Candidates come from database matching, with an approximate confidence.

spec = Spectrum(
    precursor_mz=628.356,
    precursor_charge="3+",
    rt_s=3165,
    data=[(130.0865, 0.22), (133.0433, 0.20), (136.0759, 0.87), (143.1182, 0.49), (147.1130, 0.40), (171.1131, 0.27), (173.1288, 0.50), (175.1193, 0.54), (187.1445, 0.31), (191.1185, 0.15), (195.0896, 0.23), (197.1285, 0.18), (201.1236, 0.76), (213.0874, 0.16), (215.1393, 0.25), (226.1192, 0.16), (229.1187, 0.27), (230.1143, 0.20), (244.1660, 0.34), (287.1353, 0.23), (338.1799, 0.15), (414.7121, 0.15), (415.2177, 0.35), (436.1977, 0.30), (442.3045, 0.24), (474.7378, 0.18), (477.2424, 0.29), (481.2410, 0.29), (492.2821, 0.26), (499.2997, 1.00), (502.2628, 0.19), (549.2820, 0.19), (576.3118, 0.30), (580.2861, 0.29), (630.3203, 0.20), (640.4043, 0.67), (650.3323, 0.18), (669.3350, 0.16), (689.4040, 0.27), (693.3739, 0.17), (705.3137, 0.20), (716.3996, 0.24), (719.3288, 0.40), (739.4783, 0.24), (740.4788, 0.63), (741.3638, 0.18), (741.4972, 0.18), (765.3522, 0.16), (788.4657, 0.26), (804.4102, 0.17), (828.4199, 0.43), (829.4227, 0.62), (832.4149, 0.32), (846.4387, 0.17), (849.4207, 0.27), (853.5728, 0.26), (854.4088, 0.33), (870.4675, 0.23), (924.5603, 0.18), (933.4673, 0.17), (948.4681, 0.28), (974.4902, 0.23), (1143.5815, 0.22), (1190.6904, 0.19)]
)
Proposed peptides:
1. HGLANSISSYLIKPVQR: 0.90
Share of listed intensity explained: 24%
Bond coverage: 6 of 16
Peak assignments:
immonium Y 136.08
y1 175.12
b2 195.09
b7-H2O^2 338.18
y4 499.30
b6 580.29
b7 693.37
y6 740.48
b9-H2O 849.42
b11 1143.58
y10 1190.69

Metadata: Organisms in this study: Homo sapiens and Mus musculus. Sample conditions: strain: hiPSC-derived induced neurons; material: induced neurons; time: 3 weeks; extract: postsynaptic density fraction. Protease for the digest: trypsin. Instrument: Q Exactive, HCD.